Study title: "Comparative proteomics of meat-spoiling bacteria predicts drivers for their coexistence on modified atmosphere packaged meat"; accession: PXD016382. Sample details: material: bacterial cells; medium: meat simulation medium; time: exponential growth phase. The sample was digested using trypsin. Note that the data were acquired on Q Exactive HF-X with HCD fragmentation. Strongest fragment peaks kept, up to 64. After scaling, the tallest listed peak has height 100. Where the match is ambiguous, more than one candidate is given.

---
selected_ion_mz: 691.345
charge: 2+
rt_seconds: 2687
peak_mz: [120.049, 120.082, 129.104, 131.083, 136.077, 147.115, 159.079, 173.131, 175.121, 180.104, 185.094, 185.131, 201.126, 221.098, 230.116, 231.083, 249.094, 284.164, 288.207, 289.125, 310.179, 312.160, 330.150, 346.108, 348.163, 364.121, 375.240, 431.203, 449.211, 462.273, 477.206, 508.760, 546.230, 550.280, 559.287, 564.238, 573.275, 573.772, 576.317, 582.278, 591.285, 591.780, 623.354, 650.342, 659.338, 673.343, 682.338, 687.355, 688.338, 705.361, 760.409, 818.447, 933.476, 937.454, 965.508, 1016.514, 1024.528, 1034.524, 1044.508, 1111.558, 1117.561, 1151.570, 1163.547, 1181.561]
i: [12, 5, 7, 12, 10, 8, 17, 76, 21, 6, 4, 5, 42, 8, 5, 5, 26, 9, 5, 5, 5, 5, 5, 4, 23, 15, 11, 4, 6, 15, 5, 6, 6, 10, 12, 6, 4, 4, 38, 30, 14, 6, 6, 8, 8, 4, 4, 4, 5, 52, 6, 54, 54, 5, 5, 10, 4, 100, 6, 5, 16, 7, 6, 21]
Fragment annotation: y1 +R = 175.121 | y2 +L = 288.207 | y3 +S = 375.240 | y4 +S = 462.273 | y5 +N = 576.317 | y6 +E = 705.361 | y7 +L = 818.447 | y8 +D = 933.476 | y9 +T = 1034.524 | y10 +M[Oxidation] = 1181.561 | y10^2+ = 591.285 | b2 +SL = 201.126 | b3 +M[Oxidation] = 348.163 | b4 +T = 449.211 | b5 +D = 564.238 | y5-NH3 = 559.287 | y6-H2O = 687.355 | y6-NH3 = 688.338 | y9-H2O = 1016.514 | y9-H2O^2+ = 508.760 | y10-CH4SO = 1117.561 | y10-H2O = 1163.547 | y10-H2O^2+ = 582.278 | b3-CH4SO = 284.164 | b3-H2O = 330.150 | b4-H2O = 431.203 | b5-H2O = 546.230 | a2 = 173.131 | precursor-H2O^2+ = 682.338 | int. M[Oxidation]T-CO = 221.098 | int. M[Oxidation]T-H2O = 231.083 | int. M[Oxidation]T = 249.094 | int. M[Oxidation]TD-H2O = 346.108 | int. M[Oxidation]TD = 364.121 | int. LM[Oxidation]TD = 477.206
Possible identities: {"SLM[Oxidation]TDLENSSLR": "secure"}
Monoisotopic mass: 1380.6555 Da
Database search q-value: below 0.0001
Protein: Biotin carboxyl carrier protein of acetyl-CoA carboxylase (accB, A0AB35FYD1)
Protein positions: 10-21
Neutral mass: 1380.675 Da
Stretches of unproven order: S1-L2